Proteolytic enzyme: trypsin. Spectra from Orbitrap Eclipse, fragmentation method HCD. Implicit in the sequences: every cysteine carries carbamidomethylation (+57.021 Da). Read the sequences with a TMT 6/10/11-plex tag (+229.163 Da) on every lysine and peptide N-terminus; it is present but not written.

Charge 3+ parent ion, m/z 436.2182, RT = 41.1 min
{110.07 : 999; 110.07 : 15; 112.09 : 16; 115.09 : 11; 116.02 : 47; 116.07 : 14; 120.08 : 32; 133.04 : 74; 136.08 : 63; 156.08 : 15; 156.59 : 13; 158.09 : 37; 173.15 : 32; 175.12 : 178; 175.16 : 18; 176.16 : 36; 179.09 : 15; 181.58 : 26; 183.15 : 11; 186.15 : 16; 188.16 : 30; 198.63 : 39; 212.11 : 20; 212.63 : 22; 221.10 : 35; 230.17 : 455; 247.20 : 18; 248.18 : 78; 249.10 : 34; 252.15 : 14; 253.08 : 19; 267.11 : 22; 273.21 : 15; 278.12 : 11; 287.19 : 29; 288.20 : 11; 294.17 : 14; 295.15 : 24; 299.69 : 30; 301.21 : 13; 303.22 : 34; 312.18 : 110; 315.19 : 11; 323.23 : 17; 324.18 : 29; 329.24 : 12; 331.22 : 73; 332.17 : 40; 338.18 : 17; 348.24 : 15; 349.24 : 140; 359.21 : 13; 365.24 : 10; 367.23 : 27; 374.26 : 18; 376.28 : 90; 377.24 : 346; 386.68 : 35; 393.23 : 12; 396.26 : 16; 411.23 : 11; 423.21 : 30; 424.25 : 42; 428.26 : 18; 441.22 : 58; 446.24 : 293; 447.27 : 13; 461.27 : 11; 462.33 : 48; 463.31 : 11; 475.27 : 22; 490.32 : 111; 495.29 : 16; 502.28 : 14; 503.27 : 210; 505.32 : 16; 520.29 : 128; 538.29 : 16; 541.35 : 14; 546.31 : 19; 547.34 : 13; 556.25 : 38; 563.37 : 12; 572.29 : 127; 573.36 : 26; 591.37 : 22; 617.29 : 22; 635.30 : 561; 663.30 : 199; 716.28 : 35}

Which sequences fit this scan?
FLTCDEHR
Assignment confidence: near certain

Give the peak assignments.
mz,ion
110.07,immonium H
112.09,immonium R-NH3
120.08,immonium F
133.04,immonium C(cam)
156.59,y2(2+)
158.09,y1-NH3
175.12,y1
212.11,y3-H2O(2+)
230.17,cleaved tag
294.17,y2-H2O
295.15,y2-NH3
312.18,y2
349.24,a1
377.24,b1
423.21,y3-H2O
441.22,y3
462.33,a2
490.32,b2
556.25,y4
563.37,a3
573.36,b3-H2O
591.37,b3
716.28,y5

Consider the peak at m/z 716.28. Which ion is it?
m/z 716.28 is identified as y5, representing the last 5 residues (CDEHR), charge 1+.

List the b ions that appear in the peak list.
b1, b2 and b3.

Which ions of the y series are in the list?
y1, y2, y3, y4 and y5.